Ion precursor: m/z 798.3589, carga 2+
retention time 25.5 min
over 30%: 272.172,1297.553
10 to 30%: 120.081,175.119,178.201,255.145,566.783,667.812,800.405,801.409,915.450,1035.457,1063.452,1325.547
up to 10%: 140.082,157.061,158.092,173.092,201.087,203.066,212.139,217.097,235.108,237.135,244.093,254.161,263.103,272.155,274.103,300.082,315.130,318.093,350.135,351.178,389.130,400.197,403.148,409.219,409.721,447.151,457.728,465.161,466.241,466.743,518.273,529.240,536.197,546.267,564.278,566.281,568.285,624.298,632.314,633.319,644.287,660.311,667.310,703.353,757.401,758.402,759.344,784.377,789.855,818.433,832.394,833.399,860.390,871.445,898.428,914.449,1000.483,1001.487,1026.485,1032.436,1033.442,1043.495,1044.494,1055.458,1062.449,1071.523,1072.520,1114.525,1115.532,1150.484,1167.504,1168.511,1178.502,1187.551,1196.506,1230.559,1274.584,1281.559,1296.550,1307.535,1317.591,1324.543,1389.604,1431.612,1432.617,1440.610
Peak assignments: [(120.08, "imm(F)"), (158.09, "y1-NH3"), (173.09, "int AE-CO"), (175.12, "y1"), (201.09, "int AE"), (203.07, "int DS"), (235.11, "a2"), (244.09, "int EN"), (254.16, "y2-H2O"), (255.15, "y2-NH3"), (263.10, "b2"), (272.17, "y2"), (274.10, "int SDA"), (300.08, "int DSD-H2O"), (315.13, "int AEN"), (318.09, "int DSD"), (350.14, "b3"), (389.13, "int DSDA"), (403.15, "int SDAE"), (409.22, "y6 2+"), (447.15, "b4-H2O"), (457.73, "y7-NH3 2+"), (465.16, "b4"), (466.24, "y7 2+"), (536.20, "b5"), (546.27, "y4-H2O"), (564.28, "y4"), (566.28, "y9 2+"), (667.31, "y11 2+"), (703.35, "y5-NH3"), (800.41, "y6-NH3"), (914.45, "y7-NH3"), (1032.44, "b9"), (1043.50, "y8-NH3"), (1114.53, "y9-NH3"), (1296.55, "a11"), (1324.54, "b11"), (1431.61, "y12-NH3")]
Likeliest peptide: FDSDAENPRYEPR
Chance of being right: 0.99
PTMs: none; Calculated monoisotopic mass: 1594.7012 Da; Backbone bonds with an ion: 9 of 12; Neutral mass: 1594.703 Da; Residues the ladder does not order: F1-D2, P8-R9, Y10-E11

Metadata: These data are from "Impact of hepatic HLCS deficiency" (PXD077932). The sample was prepared from Mus musculus. Recorded for this sample: run type: fraction series; material: liver; genotype: Hlcs floxed; time: 24 h fasted; tmt mix: eGFP-injected control and iCre-injected Hlcs liver knockout; fraction: 5. The digesting enzyme was trypsin. Instrument used: Orbitrap Fusion Lumos. Fragmentation used: HCD.